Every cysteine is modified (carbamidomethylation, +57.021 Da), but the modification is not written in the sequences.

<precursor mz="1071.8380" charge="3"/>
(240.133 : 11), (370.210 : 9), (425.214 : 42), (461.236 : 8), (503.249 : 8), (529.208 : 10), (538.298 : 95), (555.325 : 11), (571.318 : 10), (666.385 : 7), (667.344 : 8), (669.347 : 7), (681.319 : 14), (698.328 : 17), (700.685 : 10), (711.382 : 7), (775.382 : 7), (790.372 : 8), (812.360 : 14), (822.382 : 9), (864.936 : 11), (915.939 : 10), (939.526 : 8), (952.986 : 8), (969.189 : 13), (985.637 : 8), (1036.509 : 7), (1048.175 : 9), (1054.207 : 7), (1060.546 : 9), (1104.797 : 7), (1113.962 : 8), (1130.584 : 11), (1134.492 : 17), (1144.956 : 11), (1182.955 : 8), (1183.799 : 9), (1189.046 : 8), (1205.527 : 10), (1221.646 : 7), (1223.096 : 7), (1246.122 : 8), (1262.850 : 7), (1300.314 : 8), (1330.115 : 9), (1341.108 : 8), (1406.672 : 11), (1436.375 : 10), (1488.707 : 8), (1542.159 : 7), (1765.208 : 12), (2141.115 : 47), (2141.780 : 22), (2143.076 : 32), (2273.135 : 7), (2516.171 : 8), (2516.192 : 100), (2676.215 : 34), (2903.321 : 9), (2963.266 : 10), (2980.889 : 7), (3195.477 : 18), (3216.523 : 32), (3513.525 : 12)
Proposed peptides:
1. [Delta:H(2)C(2)]-AAAANLCPGDVILAIDGFGTESMTHADAQDR 40%
Fragment ions: {"812.360": "y7", "2516.171": "y24", "2676.215": "y25 +C", "2903.321": "y27 +NL", "240.133": "b3 +[Delta:H(2)C(2)]-AAA", "425.214": "b5 +AN", "538.298": "b6 +L", "698.328": "b7 +C", "370.210": "int AANL"}

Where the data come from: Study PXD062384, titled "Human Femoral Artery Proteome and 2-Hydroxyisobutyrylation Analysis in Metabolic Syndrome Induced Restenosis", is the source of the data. Derived from Homo sapiens. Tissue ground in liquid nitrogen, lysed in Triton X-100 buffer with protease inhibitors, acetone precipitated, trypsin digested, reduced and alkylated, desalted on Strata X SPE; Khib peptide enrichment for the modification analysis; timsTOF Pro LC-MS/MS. The peptides result from digestion with trypsin. The mass spectrometer was timsTOF Pro. Fragment peaks have been charge-reduced to 1+ wherever their charge could be determined.